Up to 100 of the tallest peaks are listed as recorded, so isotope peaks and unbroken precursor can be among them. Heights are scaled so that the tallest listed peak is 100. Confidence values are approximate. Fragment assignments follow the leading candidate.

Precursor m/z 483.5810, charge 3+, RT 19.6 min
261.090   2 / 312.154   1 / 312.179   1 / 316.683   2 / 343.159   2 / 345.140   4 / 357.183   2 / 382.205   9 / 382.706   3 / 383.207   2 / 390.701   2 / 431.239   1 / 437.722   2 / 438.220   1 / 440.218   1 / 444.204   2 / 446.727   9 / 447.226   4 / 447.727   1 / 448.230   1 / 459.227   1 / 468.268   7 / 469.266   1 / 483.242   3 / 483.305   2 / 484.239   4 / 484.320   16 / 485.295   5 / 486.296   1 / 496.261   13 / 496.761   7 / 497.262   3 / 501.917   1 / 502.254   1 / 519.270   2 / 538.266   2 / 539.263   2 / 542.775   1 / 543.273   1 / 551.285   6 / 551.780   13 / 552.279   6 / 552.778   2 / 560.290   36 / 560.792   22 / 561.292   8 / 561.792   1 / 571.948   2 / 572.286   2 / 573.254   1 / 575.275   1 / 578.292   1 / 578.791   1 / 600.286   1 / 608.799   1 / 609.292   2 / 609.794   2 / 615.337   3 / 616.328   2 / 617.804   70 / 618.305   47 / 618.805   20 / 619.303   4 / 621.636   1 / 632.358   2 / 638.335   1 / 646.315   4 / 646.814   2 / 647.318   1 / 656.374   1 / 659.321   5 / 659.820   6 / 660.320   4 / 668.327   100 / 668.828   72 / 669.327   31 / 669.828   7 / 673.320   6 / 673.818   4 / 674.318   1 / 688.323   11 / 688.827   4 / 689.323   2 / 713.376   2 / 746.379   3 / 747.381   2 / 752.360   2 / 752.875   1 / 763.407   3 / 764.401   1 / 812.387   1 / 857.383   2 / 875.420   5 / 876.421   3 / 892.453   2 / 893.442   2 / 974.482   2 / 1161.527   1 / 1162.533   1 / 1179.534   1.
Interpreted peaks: y4+ at 485.30, y5+ +F at 632.36, y5++ at 316.68, y6+ +M at 763.41, y6++ at 382.21, y7+ +E at 892.45, y7++ at 446.73, y8++ +V at 496.26, y9++ +Q at 560.29, y10++ +D at 617.80, y11++ +T at 668.33, y4-NH3+ at 468.27, y5-NH3+ at 615.34, y6-NH3+ at 746.38, y7-NH3+ at 875.42, y7-H2O++ at 437.72, y8-NH3+ at 974.48, y9-H2O++ at 551.29, y9-NH3++ at 551.78, y10-H2O++ at 608.80, y10-NH3++ at 609.29, y11-H2O++ at 659.32, y11-NH3++ at 659.82, b3-H2O+ at 312.15, b4-H2O+ at 440.22, internal EM at 261.09, internal DQV at 343.16, internal TDQ at 345.14, y6++ 13C at 382.71, y6++ 13C2 at 383.21, y7-H2O++ 13C at 438.22, y7++ 13C at 447.23, y7++ 13C2 at 447.73, y7++ 13C3 at 448.23, y4+ 13C at 486.30, y8++ 13C at 496.76, y8++ 13C2 at 497.26, y9-NH3++ 13C at 552.28, y9-NH3++ 13C2 at 552.78, y9++ 13C at 560.79, y9++ 13C2 at 561.29, y9++ 13C3 at 561.79, y10-NH3++ 13C at 609.79, y10++ 13C at 618.31, y10++ 13C2 at 618.81, y10++ 13C3 at 619.30, y11-NH3++ 13C at 660.32, y11++ 13C at 668.83, y11++ 13C2 at 669.33, y11++ 13C3 at 669.83, y6-NH3+ 13C at 747.38, y7-NH3+ 13C at 876.42
Hits:
1. ITDQVEMFPGRR - 0.99
PTMs: none
Elemental formula: C62H101N19O19S
Precursor error: -2.1 ppm
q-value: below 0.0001
Order taken from the database: P9-R12

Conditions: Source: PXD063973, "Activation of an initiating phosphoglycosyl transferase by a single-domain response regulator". Species: Myxococcus xanthus DK 1622. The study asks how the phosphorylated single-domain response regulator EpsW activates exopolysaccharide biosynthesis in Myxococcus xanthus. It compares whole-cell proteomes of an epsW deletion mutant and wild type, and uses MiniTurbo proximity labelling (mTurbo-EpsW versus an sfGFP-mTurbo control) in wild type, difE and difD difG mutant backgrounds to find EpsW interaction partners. Sample details: strain: DK1622 background; material: cells. Proteolysis was carried out with trypsin. The measurements used Orbitrap Exploris 480 as the mass spectrometer and HCD for fragmentation.